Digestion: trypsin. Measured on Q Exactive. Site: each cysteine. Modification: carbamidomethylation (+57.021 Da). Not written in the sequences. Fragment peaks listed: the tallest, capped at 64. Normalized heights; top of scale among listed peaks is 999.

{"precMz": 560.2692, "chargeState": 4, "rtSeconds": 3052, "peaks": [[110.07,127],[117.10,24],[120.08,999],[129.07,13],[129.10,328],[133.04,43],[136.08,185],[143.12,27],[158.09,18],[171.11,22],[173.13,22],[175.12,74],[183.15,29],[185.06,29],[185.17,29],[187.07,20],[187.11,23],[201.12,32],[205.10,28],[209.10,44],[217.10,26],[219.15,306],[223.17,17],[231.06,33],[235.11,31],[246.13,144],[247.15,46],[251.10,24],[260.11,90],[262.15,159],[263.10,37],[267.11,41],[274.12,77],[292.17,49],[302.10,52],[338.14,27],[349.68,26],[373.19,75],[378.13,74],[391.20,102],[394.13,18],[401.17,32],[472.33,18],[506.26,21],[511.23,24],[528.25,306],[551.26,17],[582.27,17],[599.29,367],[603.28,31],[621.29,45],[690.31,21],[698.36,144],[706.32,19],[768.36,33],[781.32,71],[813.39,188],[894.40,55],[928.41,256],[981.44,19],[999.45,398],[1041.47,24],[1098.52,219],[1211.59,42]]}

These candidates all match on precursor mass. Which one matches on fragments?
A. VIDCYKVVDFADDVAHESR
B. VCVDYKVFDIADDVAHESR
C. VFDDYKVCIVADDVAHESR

C fits best. Matched b and y ions per candidate: 10 for A, 12 for B and 14 for C.

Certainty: confident, 99%
Ion assignments:
immonium H	110.07
immonium F	120.08
immonium C(cam)	133.04
immonium Y	136.08
int. VA-28	143.12
y1-17	158.09
int. VA	171.11
y1	175.12
int. AD	187.07
int. AH	209.10
a2	219.15
int. DD	231.06
int. FD-28	235.11
int. CI-28	246.13
b2	247.15
int. VC	260.11
y2	262.15
int. FD	263.10
int. HE	267.11
int. CI	274.12
int. YK	292.17
int. ADD	302.10
int. AHE	338.14
y6^2+	349.68
y3-18	373.19
int. FDD	378.13
y3	391.20
int. DDY	394.13
int. VADD	401.17
int. DYKV	506.26
y4-17	511.23
y4	528.25
y5-17	582.27
y5	599.29
y6	698.36
b6	768.36
y7	813.39
y8	928.41
y9-18	981.44
y9	999.45
y10	1098.52
y11	1211.59